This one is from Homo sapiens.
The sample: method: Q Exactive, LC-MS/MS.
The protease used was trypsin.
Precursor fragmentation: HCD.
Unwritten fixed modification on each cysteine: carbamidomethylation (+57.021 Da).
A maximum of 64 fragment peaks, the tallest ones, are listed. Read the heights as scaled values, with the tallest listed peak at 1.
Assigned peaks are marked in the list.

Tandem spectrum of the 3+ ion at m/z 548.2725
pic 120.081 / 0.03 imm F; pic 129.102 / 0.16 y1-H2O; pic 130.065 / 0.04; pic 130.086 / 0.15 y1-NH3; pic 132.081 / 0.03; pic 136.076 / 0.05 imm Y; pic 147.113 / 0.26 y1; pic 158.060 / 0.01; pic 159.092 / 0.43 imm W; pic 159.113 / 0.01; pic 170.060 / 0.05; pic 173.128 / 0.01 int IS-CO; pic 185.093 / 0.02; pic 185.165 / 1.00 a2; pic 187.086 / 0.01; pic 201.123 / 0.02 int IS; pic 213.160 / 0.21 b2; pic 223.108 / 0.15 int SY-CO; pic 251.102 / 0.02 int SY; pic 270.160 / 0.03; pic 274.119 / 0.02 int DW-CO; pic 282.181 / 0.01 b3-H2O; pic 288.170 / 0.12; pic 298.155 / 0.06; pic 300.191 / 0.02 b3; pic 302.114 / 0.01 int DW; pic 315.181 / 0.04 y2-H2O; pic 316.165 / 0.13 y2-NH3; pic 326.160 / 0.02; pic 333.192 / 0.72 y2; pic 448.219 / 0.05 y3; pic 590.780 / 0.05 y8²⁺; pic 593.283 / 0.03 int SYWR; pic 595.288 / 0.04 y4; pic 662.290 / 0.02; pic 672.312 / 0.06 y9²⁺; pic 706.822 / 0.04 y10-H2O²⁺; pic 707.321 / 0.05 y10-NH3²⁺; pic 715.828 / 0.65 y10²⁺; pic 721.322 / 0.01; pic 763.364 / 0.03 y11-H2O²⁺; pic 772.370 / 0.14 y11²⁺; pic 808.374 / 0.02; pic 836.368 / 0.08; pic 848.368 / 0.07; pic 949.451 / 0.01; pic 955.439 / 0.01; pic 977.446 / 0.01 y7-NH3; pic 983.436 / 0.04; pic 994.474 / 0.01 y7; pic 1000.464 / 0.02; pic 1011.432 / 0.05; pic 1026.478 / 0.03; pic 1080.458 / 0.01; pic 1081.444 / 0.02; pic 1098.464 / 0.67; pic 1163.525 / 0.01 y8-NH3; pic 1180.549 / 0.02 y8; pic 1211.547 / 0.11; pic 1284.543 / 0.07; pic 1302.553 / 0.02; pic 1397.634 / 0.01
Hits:
1) VISYWRNEFDWK (confidence 99%)
Mods: none; Theoretical neutral mass: 1641.7940 Da; Matched intensity: 73%; Protein match: Epoxide hydrolase 1 (EPHX1, P07099); Organism: Homo sapiens; Measured neutral mass: 1641.796 Da; Residues whose order the peaks leave open: R6-E8